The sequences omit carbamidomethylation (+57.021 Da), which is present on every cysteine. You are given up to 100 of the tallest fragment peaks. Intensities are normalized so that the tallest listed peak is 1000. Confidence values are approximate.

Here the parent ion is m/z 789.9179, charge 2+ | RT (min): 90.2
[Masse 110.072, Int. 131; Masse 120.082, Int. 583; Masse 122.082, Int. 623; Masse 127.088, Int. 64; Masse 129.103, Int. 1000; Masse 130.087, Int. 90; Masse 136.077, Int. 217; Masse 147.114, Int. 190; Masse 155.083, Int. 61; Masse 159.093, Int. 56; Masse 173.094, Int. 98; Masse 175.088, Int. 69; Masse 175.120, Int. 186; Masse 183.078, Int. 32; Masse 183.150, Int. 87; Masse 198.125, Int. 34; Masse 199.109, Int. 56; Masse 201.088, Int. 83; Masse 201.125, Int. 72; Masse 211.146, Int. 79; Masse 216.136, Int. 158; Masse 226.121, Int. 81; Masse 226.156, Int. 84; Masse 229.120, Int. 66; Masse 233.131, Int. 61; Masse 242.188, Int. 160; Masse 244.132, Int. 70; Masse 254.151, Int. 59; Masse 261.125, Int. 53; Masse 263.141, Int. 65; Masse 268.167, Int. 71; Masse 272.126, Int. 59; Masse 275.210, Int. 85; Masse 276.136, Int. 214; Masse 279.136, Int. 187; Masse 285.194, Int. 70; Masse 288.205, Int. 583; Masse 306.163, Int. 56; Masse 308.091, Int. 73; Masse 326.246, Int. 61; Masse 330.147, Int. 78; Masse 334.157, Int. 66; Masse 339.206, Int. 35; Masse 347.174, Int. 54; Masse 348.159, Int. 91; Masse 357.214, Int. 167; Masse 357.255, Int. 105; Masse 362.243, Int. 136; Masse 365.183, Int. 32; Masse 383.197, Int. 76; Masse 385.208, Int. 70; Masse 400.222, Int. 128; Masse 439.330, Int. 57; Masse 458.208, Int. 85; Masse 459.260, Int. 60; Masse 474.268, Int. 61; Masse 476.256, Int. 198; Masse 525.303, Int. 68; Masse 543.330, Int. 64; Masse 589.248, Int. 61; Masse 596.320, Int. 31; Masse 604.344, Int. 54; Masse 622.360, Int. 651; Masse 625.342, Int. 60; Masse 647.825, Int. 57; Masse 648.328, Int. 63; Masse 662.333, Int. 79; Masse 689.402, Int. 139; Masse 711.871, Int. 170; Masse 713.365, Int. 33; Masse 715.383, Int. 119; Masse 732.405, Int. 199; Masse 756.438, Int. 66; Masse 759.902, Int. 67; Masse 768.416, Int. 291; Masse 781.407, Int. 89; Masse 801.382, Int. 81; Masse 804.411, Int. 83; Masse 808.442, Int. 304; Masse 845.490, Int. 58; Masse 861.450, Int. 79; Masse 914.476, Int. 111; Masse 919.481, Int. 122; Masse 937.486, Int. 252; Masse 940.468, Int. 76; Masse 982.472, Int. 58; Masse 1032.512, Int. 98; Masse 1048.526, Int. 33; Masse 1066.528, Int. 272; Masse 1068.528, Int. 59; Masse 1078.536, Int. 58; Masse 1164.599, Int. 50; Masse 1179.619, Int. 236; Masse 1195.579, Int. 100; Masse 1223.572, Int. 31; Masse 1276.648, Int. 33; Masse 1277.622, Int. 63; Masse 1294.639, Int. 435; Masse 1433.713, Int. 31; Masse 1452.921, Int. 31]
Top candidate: [Carbamyl]-LKDLEEWPYSKK (80%) or LK[Carbamyl]DLEEWPYSKK (10%)
Neutral mass: 1577.821 Da
Peak identities, taking the likeliest candidate: 147.114 [y1+ +K], 275.210 [y2+ +K], 362.243 [y3+ +S], 525.303 [y4+ +Y], 622.360 [y5+ +P], 808.442 [y6+ +W], 937.486 [y7+ +E], 1066.528 [y8+ +E], 1179.619 [y9+ +L], 1294.639 [y10+ +D], 647.825 [y10++], 711.871 [y11++ +K], 285.194 [b2+ +[Carbamyl]-LK], 400.222 [b3+ +D], 130.087 [y1-NH3+], 604.344 [y5-H2O+], 919.481 [y7-H2O+], 1048.526 [y8-H2O+], 1277.622 [y10-NH3+], 268.167 [b2-NH3+], 383.197 [b3-NH3+], 129.103 [a1+], 781.407 [precursor-NH3++], 330.147 [internal PYS-H2O], 348.159 [internal PYS], 357.214 [internal KDL], 476.256 [internal PYSK], 136.077 [immonium Y], 159.093 [immonium W], 648.328 [y10++ 13C]

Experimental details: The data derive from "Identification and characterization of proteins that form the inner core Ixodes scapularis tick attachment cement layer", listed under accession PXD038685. The study covers Ixodes scapularis and Oryctolagus cuniculus. Conditions of this sample: extract: urea protein extract, trypsin digest. Digestion: trypsin. Instrument of acquisition: Q Exactive HF.